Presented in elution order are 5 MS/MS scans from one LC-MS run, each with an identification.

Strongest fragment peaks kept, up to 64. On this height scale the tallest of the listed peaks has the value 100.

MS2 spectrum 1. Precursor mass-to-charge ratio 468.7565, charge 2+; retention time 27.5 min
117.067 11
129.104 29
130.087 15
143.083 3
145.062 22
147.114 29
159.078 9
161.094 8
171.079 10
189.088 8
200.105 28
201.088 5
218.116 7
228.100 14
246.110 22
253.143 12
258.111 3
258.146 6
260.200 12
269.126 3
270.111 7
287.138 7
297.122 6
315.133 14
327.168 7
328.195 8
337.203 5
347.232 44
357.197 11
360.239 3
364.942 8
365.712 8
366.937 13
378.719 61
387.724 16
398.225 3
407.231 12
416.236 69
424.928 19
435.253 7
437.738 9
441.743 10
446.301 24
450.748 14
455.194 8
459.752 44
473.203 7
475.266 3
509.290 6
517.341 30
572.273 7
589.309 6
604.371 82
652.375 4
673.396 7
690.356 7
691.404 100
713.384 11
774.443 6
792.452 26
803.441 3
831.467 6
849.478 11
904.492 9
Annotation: 147.114 = y1, 260.200 = y2, 347.232 = y3, 446.301 = y4, 517.341 = y5, 604.371 = y6, 691.404 = y7, 792.452 = y8, 849.478 = y9, 145.062 = b2, 246.110 = b3, 129.104 = y1-H2O, 130.087 = y1-NH3, 673.396 = y7-H2O, 337.203 = y7-H2O^2+, 774.443 = y8-H2O, 387.724 = y8-H2O^2+, 831.467 = y9-H2O, 416.236 = y9-H2O^2+, 228.100 = b3-H2O, 315.133 = b4-H2O, 473.203 = b6-H2O, 572.273 = b7-H2O, 117.067 = a2, 218.116 = a3, 459.752 = prec-H2O^2+, 159.078 = internal GT, 161.094 = internal TS-CO, 171.079 = internal TS-H2O, 189.088 = internal TS, 258.146 = internal SAV
Peptide: SGTSSAVSLK [firm]
Mods: none; Mass error: +6.5 ppm; Intensity explained: 68%

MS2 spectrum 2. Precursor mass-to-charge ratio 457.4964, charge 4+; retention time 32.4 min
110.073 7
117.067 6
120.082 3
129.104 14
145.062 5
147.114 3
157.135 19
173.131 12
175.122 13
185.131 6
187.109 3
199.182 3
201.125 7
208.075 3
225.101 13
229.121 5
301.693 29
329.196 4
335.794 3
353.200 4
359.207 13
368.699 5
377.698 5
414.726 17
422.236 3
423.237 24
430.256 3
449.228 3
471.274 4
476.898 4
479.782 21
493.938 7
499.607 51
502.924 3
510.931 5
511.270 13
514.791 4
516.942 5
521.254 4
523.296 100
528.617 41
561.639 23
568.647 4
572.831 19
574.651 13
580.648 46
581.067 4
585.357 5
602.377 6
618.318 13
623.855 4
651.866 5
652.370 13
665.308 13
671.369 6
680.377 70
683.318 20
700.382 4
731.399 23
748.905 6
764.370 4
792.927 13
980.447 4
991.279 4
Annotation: 175.122 = y1, 602.377 = y5, 301.693 = y5^2+, 359.207 = y6^2+, 423.237 = y7^2+, 479.782 = y8^2+, 523.296 = y9^2+, 572.831 = y10^2+, 651.866 = y12^2+, 680.377 = y13^2+, 748.905 = y14^2+, 499.607 = y14^3+, 528.617 = y15^3+, 561.639 = y16^3+, 580.648 = y17^3+, 145.062 = b2, 683.318 = b8, 585.357 = y5-NH3, 700.382 = y6-NH3, 414.726 = y7-NH3^2+, 671.369 = y13-H2O^2+, 665.308 = b8-H2O, 764.370 = b9-H2O, 117.067 = a2, 173.131 = internal TV-CO, 187.109 = internal VS, 201.125 = internal TV, 225.101 = internal SH, 110.073 = Imm-H
Peptide: SGVSHGGTVSLQDAVTRR [firm]
Mods: none; Mass error: +9.3 ppm; Intensity explained: 72%

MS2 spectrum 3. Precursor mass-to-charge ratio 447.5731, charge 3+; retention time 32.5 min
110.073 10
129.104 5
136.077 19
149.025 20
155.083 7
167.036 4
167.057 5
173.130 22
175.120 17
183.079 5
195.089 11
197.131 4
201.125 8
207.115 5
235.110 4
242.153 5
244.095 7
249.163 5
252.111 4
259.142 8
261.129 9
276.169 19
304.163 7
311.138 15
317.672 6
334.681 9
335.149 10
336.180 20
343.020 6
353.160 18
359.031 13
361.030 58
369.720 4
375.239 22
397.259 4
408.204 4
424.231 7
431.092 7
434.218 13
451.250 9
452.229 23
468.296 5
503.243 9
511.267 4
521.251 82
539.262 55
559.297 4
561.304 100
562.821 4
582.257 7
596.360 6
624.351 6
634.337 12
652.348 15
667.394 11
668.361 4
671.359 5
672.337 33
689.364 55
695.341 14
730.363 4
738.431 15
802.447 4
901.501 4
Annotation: 175.120 = y1, 276.169 = y2, 375.239 = y3, 561.304 = y5, 689.364 = y6, 802.447 = y7, 195.089 = b2, 252.111 = b3, 353.160 = b4, 452.229 = b5, 539.262 = b6, 652.348 = b7, 259.142 = y2-NH3, 671.359 = y6-H2O, 672.337 = y6-NH3, 336.180 = y6-H2O^2+, 335.149 = b4-H2O, 434.218 = b5-H2O, 521.251 = b6-H2O, 261.129 = b6-H2O^2+, 634.337 = b7-H2O, 317.672 = b7-H2O^2+, 424.231 = a5, 511.267 = a6, 624.351 = a7, 173.130 = internal TV-CO, 201.125 = internal TV, 242.153 = internal LQ, 244.095 = internal QD, 110.073 = Imm-H
Peptide: HGGTVSLQDAVTR [firm]
Mods: none; Mass error: +9.7 ppm; Intensity explained: 67%

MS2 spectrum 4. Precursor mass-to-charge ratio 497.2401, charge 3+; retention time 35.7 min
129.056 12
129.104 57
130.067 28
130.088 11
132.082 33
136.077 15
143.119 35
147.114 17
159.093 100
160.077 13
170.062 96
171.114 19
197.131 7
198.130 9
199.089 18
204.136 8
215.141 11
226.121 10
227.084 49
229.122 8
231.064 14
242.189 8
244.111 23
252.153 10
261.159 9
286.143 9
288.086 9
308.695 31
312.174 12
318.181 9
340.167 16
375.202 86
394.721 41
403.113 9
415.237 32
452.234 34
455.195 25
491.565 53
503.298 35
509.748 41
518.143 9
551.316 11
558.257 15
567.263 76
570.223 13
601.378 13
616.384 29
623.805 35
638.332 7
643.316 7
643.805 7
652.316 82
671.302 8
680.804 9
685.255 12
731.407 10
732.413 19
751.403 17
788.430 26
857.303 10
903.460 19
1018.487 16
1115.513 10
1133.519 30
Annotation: 147.114 = y1, 261.159 = y2, 318.181 = y3, 375.202 = y4, 503.298 = y5, 252.153 = y5^2+, 616.384 = y6, 308.695 = y6^2+, 731.407 = y7, 788.430 = y8, 394.721 = y8^2+, 903.460 = y9, 452.234 = y9^2+, 1018.487 = y10, 509.748 = y10^2+, 1133.519 = y11, 567.263 = y11^2+, 623.805 = y12^2+, 652.316 = y13^2+, 244.111 = b2, 1115.513 = b10, 558.257 = b10^2+, 129.104 = y1-H2O, 130.088 = y1-NH3, 643.316 = y13-H2O^2+, 643.805 = y13-NH3^2+, 491.565 = prec-NH3^3+, 143.119 = internal GL-CO, 171.114 = internal GL, 229.122 = internal LD, 231.064 = internal DD, 242.189 = internal LK, 286.143 = internal GLD, 288.086 = internal DDG, 403.113 = internal DDDG, 159.093 = Imm-W
Peptide: WGLDDDGDLKGGNK [firm]
Mods: none; Mass error: +9.4 ppm; Intensity explained: 66%

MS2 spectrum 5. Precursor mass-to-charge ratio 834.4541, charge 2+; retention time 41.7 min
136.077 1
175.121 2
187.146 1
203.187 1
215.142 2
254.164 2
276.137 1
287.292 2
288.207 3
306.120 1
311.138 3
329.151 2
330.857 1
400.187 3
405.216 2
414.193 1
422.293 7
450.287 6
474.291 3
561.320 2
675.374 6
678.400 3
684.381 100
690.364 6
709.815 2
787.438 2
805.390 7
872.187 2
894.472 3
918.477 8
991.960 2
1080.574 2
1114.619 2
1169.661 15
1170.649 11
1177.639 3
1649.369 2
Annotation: 175.121 = y1, 288.207 = y2, 474.291 = y3, 561.320 = y4, 690.364 = y5, 805.390 = y6, 918.477 = y7, 684.381 = y11^2+, 675.374 = y11-H2O^2+, 254.164 = internal RP, 450.287 = internal RPPV
Peptide: [+43.0058]-TRRPPVLDESWIR [good]
Mods: carbamylation on the N-terminus; Mass error: +2.0 ppm; Intensity explained: 65%

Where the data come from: The specimen is from Homo sapiens. Peptide fragmentation: HCD.